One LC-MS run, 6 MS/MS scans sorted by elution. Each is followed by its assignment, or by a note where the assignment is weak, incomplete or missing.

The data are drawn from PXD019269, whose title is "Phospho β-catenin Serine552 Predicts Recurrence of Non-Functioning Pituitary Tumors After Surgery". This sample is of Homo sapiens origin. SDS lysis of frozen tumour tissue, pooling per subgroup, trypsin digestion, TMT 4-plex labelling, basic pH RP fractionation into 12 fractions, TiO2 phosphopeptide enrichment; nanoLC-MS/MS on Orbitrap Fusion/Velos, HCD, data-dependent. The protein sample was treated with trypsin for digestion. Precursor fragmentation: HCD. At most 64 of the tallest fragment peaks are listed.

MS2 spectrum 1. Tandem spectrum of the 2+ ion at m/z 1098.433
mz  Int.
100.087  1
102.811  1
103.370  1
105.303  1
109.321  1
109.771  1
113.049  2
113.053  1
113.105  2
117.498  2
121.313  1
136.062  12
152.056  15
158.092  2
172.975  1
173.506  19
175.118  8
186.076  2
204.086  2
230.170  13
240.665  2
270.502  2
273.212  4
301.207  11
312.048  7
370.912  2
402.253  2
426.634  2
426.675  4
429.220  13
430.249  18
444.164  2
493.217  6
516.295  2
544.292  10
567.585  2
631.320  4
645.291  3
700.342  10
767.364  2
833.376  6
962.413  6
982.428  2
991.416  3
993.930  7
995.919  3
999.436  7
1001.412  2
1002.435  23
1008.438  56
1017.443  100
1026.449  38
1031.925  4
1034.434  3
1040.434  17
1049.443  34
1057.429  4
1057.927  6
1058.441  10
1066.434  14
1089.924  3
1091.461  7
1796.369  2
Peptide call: [+229.1629]-AENSS[+79.9663]NEEETSSEGNM[+15.9949]R, probability 0.40 / [+229.1629]-AENSSNEEETS[+79.9663]SEGNM[+15.9949]R, probability 0.15 / [+229.1629]-AENSSNEEETSS[+79.9663]EGNM[+15.9949]R, probability 0.15 / [+229.1629]-AENSSNEEET[+79.9663]SSEGNM[+15.9949]R, probability 0.10
Peak labels, taking the likeliest candidate: y1-NH3 = 158.092 | y1 = 175.118 | cleaved tag = 230.170 | a1 = 273.212 | b1 = 301.207 | a2 = 402.253 | y4-CH4SO = 429.220 | b2 = 430.249 | y4 = 493.217 | a3 = 516.295 | b3 = 544.292 | b4 = 631.320 | y6-CH4SO = 645.291 | b5-H3PO4 = 700.342 | y8-CH4SO = 833.376 | y9-CH4SO = 962.413 | prec-H3PO4^2+ = 1049.443 | prec-CH4SO^2+ = 1066.434 | prec-NH3^2+ = 1089.924 | y10-CH4SO = 1091.461

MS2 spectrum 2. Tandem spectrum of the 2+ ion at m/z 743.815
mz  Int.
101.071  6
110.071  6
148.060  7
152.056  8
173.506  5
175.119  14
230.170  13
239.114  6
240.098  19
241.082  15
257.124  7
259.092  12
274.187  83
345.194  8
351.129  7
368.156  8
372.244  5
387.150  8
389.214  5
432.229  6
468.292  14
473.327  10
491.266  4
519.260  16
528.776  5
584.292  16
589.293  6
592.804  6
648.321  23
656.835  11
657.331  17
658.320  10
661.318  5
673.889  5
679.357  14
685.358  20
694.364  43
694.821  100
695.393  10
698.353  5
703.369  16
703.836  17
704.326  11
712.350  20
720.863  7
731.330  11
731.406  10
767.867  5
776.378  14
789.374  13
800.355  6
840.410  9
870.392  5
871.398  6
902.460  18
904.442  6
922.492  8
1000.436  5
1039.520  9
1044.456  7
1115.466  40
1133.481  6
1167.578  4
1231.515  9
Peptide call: [+229.1629]-DSSPDS[+79.9663]AEDVR, probability 0.99
Peak labels: y1 = 175.119 | cleaved tag = 230.170 | y2 = 274.187 | b1 = 345.194 | int. SSPD = 387.150 | y3 = 389.214 | b2 = 432.229 | a3 = 491.266 | b3 = 519.260 | y5 = 589.293 | y6-H3PO4 = 658.320 | prec-H3PO4^2+ = 694.821 | b6-H3PO4 = 800.355 | y8-H3PO4 = 870.392 | b7-H3PO4 = 871.398 | b8-H3PO4 = 1000.436 | y10-H3PO4 = 1044.456 | b9-H3PO4 = 1115.466

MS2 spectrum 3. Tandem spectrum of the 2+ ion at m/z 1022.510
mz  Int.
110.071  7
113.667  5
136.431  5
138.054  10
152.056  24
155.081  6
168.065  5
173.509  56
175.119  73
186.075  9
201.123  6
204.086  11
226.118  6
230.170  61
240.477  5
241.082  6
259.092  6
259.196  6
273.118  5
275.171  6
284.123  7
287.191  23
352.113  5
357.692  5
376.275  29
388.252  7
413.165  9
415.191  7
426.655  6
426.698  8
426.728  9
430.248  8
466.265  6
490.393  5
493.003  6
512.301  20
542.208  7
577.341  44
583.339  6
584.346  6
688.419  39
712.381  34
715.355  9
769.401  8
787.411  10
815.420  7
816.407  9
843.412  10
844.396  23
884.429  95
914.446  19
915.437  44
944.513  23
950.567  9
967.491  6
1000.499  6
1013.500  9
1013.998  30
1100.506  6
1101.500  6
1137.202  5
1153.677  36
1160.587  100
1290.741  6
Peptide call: [+229.1629]-GPQAEGDSEGLSQGLVDR, probability 0.90
Peak labels: y1 = 175.119 | int. LS = 201.123 | int. PQ = 226.118 | cleaved tag = 230.170 | a1 = 259.196 | y2-NH3 = 273.118 | b1 = 287.191 | b3 = 512.301 | b4 = 583.339 | b5 = 712.381 | b6 = 769.401 | b7 = 884.429 | y9 = 944.513 | prec-H2O^2+ = 1013.500 | prec-NH3^2+ = 1013.998 | b9 = 1100.506 | b9 M+1 = 1101.500 | y11 = 1160.587

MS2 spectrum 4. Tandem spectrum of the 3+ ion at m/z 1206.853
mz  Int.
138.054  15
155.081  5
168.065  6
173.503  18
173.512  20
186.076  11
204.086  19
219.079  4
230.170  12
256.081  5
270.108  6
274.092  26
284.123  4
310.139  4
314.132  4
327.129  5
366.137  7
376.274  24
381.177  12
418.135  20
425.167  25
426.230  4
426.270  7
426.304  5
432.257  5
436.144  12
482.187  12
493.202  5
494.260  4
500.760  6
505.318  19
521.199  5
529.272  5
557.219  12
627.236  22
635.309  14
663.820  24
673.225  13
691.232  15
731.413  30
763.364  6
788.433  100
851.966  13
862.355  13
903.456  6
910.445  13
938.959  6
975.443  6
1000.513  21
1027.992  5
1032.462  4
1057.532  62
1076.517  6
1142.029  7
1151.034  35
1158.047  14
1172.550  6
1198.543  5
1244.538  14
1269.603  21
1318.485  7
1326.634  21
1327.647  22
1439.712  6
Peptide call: GGGGDM[+15.9949]AEPSEAGDAPPDDGPPGELGPDGPDGPEEK[+229.1629], probability 0.90
Peak labels: int. GP = 155.081 | int. M[+15.9949]A = 219.079 | cleaved tag = 230.170 | int. DGP = 270.108 | int. DAP = 284.123 | int. PPD = 310.139 | int. EPS = 314.132 | int. GPDG = 327.129 | y1 = 376.274 | int. DAPP = 381.177 | int. PPDD = 425.167 | int. PPDDG = 482.187 | int. PPGEL = 494.260 | y7^2+ = 500.760 | y2 = 505.318 | y8^2+ = 529.272 | int. PSEAGD = 557.219 | b8-CH4SO = 627.236 | y10^2+ = 635.309 | y11^2+ = 663.820 | b8-H2O = 673.225 | b8 = 691.232 | y4 = 731.413 | y5 = 788.433 | y6 = 903.456 | y16^2+ = 910.445 | y17^2+ = 938.959 | y7 = 1000.513 | y8 = 1057.532 | y21-H2O^2+ = 1142.029 | y21^2+ = 1151.034 | y9 = 1172.550 | y10 = 1269.603 | b15 = 1318.485 | y11 = 1326.634 | y11 M+1 = 1327.647 | y12 = 1439.712

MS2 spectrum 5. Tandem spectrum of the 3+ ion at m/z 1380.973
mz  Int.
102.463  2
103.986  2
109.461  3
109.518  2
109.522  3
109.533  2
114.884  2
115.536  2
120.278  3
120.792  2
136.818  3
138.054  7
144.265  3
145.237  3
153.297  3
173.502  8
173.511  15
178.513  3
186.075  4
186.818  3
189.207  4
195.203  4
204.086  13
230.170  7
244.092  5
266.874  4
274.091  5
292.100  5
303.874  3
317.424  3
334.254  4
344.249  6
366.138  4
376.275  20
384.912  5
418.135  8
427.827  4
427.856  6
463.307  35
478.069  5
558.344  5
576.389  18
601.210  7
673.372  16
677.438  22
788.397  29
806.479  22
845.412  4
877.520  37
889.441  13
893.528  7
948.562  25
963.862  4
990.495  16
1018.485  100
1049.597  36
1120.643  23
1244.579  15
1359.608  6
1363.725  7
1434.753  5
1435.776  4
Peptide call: [+229.1629]-SLQDDTEPEN[+0.9840]GSDISSAENEQTEADQATAAETLSK[+229.1629], probability 0.90
Peak labels: cleaved tag = 230.170 | int. QD = 244.092 | y1 = 376.275 | y2 = 463.307 | b3 = 558.344 | y3 = 576.389 | int. PEN[+0.9840]GSD = 601.210 | b4 = 673.372 | y4 = 677.438 | b5 = 788.397 | y5 = 806.479 | y6 = 877.520 | b6 = 889.441 | y7 = 948.562 | a7 = 990.495 | b7 = 1018.485 | y8 = 1049.597 | y9 = 1120.643 | b9 = 1244.579 | b10 = 1359.608 | y11 = 1363.725 | y12 = 1434.753

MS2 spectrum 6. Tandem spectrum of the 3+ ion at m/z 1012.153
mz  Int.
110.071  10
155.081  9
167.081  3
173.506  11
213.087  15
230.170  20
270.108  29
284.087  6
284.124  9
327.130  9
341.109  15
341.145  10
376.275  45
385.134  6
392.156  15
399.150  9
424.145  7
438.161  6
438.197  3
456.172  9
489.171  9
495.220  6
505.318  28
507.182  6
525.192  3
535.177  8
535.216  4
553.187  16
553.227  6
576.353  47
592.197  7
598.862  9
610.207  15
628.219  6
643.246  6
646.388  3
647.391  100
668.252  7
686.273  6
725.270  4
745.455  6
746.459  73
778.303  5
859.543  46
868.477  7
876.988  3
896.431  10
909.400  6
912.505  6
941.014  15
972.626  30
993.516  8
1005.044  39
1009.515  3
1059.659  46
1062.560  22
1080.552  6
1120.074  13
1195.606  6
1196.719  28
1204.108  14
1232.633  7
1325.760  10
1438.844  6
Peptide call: EGDGPDGPADDGAGAQADLEHSLLVAAEK[+229.1629], probability 0.99
Peak labels: imm. H = 110.071 | int. GP = 155.081 | int. PD = 213.087 | cleaved tag = 230.170 | int. DGP = 270.108 | b3-H2O = 284.087 | int. PAD = 284.124 | int. GDGP = 327.130 | b4-H2O = 341.109 | int. DGPA = 341.145 | y1 = 376.275 | int. DGPD = 385.134 | int. PADD = 399.150 | b5-H2O = 438.161 | int. PDGPA = 438.197 | b5 = 456.172 | int. DLEH = 495.220 | y2 = 505.318 | b6-H2O = 553.187 | int. PDGPAD = 553.227 | y3 = 576.353 | y9^2+ = 598.862 | b7-H2O = 610.207 | b7 = 628.219 | y4 = 647.391 | b8 = 725.270 | y5 = 746.459 | b9-H2O = 778.303 | y6 = 859.543 | y14-NH3^2+ = 868.477 | y14^2+ = 876.988 | y15^2+ = 912.505 | y16^2+ = 941.014 | y7 = 972.626 | y18^2+ = 1005.044 | y8 = 1059.659 | y19^2+ = 1062.560 | y20^2+ = 1120.074 | y22-NH3^2+ = 1195.606 | y9 = 1196.719 | y22^2+ = 1204.108 | y23^2+ = 1232.633 | y10 = 1325.760 | y11 = 1438.844